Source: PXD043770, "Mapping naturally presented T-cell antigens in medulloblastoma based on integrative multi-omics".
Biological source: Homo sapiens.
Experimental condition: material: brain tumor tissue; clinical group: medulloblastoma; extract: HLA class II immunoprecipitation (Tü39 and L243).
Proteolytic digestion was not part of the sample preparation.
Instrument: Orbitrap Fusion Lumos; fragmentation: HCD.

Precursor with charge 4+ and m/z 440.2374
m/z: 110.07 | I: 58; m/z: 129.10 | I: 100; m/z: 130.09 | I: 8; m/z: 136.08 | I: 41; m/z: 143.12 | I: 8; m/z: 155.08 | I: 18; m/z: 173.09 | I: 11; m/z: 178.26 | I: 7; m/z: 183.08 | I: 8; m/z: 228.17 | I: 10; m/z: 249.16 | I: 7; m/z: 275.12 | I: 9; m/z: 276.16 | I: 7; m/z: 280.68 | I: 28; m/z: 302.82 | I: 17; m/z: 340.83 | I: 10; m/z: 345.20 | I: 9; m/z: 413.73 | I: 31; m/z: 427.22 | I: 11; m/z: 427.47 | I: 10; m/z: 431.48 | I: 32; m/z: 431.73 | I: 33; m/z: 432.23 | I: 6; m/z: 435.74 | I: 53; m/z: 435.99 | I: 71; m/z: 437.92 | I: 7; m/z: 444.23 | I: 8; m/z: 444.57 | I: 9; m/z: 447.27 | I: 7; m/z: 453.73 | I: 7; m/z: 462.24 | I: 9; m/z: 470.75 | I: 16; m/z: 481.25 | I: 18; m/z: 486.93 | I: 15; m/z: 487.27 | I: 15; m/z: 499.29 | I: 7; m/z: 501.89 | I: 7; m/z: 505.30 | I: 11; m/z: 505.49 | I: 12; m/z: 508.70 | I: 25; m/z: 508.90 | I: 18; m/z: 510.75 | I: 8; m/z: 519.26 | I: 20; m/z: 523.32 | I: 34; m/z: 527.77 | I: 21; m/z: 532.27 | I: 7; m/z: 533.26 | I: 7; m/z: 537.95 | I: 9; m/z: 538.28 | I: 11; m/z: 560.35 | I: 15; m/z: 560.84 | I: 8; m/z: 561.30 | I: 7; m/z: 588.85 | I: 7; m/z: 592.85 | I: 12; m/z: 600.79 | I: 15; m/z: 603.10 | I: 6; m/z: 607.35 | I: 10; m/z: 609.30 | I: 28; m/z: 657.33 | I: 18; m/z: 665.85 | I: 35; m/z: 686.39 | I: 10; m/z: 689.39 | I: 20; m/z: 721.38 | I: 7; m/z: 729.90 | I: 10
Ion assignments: y4 at 447.27 | y5 +I at 560.35 | y5^2+ at 280.68 | y6 +E at 689.39 | y6^2+ at 345.20 | y7^2+ +H at 413.73 | y7^3+ at 276.16 | y8^2+ +N at 470.75 | y9^2+ +N at 527.77 | y10^2+ +Y at 609.30 | y11^2+ +L at 665.85 | y11^3+ at 444.23 | y12^2+ +K at 729.90 | y12^3+ at 486.93 | b14^3+ at 537.95 | y1-H2O at 129.10 | y1-NH3 at 130.09 | y8-NH3^2+ at 462.24 | y9-NH3^2+ at 519.26 | y10-NH3^2+ at 600.79 | y11-NH3^2+ at 657.33 | y12-NH3^2+ at 721.38 | b2-H2O at 183.08 | b5-H2O at 523.32 | b6-H2O at 686.39 | a2 at 173.09 | precursor-H2O^4+ at 435.74 | precursor-NH3^4+ at 435.99 | internal-VK at 228.17 | imm. H at 110.07 | imm. Y at 136.08 | y11^3+ M+1 at 444.57 | y12^3+ M+1 at 487.27 | b14^3+ M+1 at 538.28
Peptide: EAVKLYNNHEIRSGK
Conf.: 0.99
Also possible: none in contention
Modified residues: none
Elemental formula: C76H124N24O24
Calculated monoisotopic mass: 1756.9220 Da
Precursor mass error: -0.9 ppm
Neutral mass: 1756.920 Da
Residues the ladder does not order: E1-V3, R12-G14